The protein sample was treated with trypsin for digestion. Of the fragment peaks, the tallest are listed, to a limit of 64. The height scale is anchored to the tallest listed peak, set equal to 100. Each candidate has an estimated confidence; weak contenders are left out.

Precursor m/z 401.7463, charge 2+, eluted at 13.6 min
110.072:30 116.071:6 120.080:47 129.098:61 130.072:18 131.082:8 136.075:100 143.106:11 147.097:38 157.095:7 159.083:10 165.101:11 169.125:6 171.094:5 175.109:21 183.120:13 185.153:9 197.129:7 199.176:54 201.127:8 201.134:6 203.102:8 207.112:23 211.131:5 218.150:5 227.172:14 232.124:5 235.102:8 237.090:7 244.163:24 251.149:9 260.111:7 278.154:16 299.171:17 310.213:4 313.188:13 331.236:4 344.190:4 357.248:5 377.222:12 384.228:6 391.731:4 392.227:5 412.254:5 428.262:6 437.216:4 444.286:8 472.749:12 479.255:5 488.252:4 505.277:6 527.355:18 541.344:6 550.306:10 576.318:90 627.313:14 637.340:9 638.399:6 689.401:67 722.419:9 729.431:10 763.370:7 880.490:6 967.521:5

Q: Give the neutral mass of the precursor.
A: Subtract 1.00728 from the m/z and multiply the result by 2: 801.478 Da.

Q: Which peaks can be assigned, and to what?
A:
278.154 → y2
377.222 → y3
505.277 → y4
576.318 → y5
689.401 → y6
227.172 → b2
488.252 → y4-NH3
299.171 → int. AQV
313.188 → int. LAQ
412.254 → int. LAQV

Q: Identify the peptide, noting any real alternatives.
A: ILAQVMK
How sure: 99%

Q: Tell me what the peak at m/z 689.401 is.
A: The signal at m/z 689.401 corresponds to y6, namely the last 6 residues (LAQVMK), charge 1+.